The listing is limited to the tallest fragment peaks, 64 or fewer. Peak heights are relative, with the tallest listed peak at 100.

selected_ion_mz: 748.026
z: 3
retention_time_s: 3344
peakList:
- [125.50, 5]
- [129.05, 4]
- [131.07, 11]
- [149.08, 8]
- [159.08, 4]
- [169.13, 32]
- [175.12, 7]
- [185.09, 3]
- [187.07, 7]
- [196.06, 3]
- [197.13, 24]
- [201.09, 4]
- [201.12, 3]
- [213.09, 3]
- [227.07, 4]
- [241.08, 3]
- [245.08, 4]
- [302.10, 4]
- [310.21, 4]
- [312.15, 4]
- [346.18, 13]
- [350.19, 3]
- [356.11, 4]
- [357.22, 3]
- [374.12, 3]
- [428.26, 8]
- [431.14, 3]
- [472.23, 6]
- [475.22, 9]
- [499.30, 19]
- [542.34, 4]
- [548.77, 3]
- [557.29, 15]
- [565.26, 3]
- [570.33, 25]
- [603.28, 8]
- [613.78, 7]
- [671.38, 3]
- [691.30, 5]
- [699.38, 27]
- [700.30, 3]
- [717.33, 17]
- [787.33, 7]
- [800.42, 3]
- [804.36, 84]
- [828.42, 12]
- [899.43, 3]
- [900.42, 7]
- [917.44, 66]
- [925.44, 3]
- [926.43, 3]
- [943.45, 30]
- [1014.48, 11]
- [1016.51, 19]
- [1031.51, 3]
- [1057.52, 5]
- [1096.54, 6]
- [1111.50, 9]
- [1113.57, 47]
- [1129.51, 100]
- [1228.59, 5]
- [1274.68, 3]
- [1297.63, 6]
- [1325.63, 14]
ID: RSLAAAEEDADPVISNQEGNR
Chance of being right: 0.99
Lower-ranked matches: none in contention
PTMs: none
Chemical formula: C90H148N30O37
Matched intensity: 94%
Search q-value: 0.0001
Marked peaks: 1129.51 [b11+], 804.36 [y7+], 917.44 [y8+], 1113.57 [y10+], 169.13 [PV-CO internal], 943.45 [b9+], 699.38 [b7+], 570.33 [b6+], 197.13 [PV internal], 1016.51 [y9+], 499.30 [b5+], 717.33 [y6+], 557.29 [y10++], 1325.63 [b13+], 346.18 [y3+], 828.42 [b8+], 1014.48 [b10+], 475.22 [y4+], 1111.50 [b11-H2O+], 603.28 [y5+], 428.26 [b4+], 613.78 [b12++], 187.07 [DA internal], 787.33 [y7-NH3+], 175.12 [y1+], 900.42 [y8-NH3+], 472.23 [b9++], 1297.63 [a13+], 1096.54 [y10-NH3+], 1228.59 [y11+], 310.21 [PVI internal], 356.11 [EED-H2O internal], 159.08 [DA-CO internal], 302.10 [DAD internal], 245.08 [ED internal], 201.09 [AE internal], 312.15 [DPV internal], 227.07 [ED-H2O internal], 542.34 [a6+], 431.14 [EDAD internal], 671.38 [a7+], 185.09 [DP-CO internal], 925.44 [b9-H2O+], 213.09 [DP internal], 700.30 [y6-NH3+], 350.19 [b7++], 800.42 [a8+], 548.77 [y10-NH3++], 374.12 [EED internal], 565.26 [b11++], 899.43 [y8-H2O+], 926.43 [b9-NH3+], 201.12 [SL internal], 357.22 [b3+]

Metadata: organism=Marchantia polymorpha. Proteins were cut into peptides with trypsin. Instrument: Orbitrap Exploris 480 (fragmentation by HCD).